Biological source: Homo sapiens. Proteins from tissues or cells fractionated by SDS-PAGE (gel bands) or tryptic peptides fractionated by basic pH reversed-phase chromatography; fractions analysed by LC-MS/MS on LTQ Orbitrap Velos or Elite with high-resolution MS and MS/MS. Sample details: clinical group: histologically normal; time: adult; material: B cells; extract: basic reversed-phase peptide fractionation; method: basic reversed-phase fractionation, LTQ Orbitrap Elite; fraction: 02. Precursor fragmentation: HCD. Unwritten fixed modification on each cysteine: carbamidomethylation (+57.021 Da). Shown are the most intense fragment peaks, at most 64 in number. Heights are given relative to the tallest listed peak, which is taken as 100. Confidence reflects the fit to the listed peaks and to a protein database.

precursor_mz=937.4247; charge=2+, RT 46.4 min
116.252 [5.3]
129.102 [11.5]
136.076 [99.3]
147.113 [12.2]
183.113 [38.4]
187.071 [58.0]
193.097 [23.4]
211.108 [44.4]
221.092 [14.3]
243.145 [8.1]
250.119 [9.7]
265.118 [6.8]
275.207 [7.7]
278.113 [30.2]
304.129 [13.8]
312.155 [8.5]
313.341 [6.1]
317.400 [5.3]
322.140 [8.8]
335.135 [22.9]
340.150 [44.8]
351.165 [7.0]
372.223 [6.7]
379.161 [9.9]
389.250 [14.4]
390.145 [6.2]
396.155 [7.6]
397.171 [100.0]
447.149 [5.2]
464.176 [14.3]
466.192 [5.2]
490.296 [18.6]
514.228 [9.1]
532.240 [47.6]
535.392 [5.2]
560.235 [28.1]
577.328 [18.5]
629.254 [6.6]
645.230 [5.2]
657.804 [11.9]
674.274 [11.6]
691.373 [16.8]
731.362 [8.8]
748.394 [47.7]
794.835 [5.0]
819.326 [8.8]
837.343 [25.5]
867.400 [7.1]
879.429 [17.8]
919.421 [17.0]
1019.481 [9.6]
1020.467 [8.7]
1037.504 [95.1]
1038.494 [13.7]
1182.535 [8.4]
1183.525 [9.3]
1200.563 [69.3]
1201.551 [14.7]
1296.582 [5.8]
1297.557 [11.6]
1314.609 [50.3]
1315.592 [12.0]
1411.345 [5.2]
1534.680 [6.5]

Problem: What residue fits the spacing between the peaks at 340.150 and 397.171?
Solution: The interval measures 57.021 and matches glycine (G), residue mass 57.021.

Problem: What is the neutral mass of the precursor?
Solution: By the relation M = (m/z − 1.00728) × 2, M is 1872.835 Da.

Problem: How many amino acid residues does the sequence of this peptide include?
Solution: 17 amino acid residues.

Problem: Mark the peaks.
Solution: 147.113 [y1+ +K], 275.207 [y2+ +K], 389.250 [y3+ +N], 490.296 [y4+ +T], 577.328 [y5+ +S], 691.373 [y6+ +N], 748.394 [y7+ +G], 879.429 [y8+ +M], 1037.504 [y10+ +TG], 1200.563 [y11+ +Y], 1314.609 [y12+ +N], 657.804 [y12++], 1534.680 [y14+ +GY], 211.108 [b2+ +[-17.0265]-QV], 340.150 [b3+ +E], 397.171 [b4+ +G], 560.235 [b5+ +Y], 674.274 [b6+ +N], 837.343 [b7+ +Y], 129.102 [y1-H2O+], 372.223 [y3-NH3+], 731.362 [y7-NH3+], 919.421 [y9-NH3+], 1019.481 [y10-H2O+], 1020.467 [y10-NH3+], 193.097 [b2-H2O+], 322.140 [b3-H2O+], 379.161 [b4-H2O+], 819.326 [b7-H2O+], 183.113 [a2+], 312.155 [a3+], 532.240 [a5+], 187.071 [EG internal], 221.092 [GY internal], 243.145 [NK internal], 250.119 [YN-CO internal], 265.118 [YT internal], 278.113 [YN internal], 335.135 [GYN internal], 390.145 [MGNS internal], 464.176 [EGYN internal], 136.076 [immonium Y]

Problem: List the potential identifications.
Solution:
#1 [-17.0265]-QVEGYNYTGMGNSTNKK [99%]

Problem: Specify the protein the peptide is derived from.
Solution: ATP-dependent RNA helicase A (DHX9, Q08211), residues 39 to 55.

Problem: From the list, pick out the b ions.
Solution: b2, b3, b4, b5, b6 and b7.